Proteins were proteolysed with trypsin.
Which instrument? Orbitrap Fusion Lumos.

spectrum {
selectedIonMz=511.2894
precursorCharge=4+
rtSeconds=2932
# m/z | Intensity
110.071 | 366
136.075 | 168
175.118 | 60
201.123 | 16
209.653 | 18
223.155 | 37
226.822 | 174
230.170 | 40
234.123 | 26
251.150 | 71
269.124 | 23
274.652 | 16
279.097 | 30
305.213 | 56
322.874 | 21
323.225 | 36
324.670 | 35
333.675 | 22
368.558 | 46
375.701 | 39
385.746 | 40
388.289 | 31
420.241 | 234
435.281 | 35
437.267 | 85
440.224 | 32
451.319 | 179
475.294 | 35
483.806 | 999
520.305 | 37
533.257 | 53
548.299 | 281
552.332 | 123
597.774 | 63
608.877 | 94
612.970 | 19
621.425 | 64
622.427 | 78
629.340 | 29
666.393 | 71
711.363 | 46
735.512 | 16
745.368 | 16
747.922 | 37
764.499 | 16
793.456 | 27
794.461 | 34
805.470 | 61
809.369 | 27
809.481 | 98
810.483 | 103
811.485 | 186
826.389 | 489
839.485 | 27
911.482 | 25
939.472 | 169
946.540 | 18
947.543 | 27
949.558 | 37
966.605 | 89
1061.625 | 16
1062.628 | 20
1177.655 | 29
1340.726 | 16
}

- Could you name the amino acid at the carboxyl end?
  R, arginine.

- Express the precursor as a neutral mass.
  By the relation M = (m/z − 1.00728) × 4, M is 2041.128 Da.

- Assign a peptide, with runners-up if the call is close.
  [+304.2071]-DQYDLHPVYK[+304.2071]R (prob. 99%)

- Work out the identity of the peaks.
  * 175.118 = y1 +R
* 385.746 = y3++ +YK[+304.2071]
* 435.281 = y4++ +V
* 966.605 = y5 +P
* 483.806 = y5++
* 322.874 = y5+++
* 552.332 = y6++ +H
* 368.558 = y6+++
* 608.877 = y7++ +L
* 666.393 = y8++ +D
* 747.922 = y9++ +Y
* 420.241 = b1 +[+304.2071]-D
* 548.299 = b2 +Q
* 711.363 = b3 +Y
* 826.389 = b4 +D
* 939.472 = b5 +L
* 475.294 = y5-NH3++
* 809.369 = b4-NH3
* 520.305 = a2
* 911.482 = a5
* 223.155 = int(LH-CO)
* 251.150 = int(LH)
* 279.097 = int(YD)
* 110.071 = H immonium
* 136.075 = Y immonium
* 305.213 = tag ion

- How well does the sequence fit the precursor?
  The m/z should be 511.2883 in theory, so the error is +2.1 ppm.

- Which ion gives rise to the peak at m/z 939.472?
  Ion b5 is the peak at m/z 939.472: the first 5 residues (DQYDL), charge 1+.

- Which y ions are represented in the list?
  y1, y3, y4, y5, y6, y7, y8 and y9.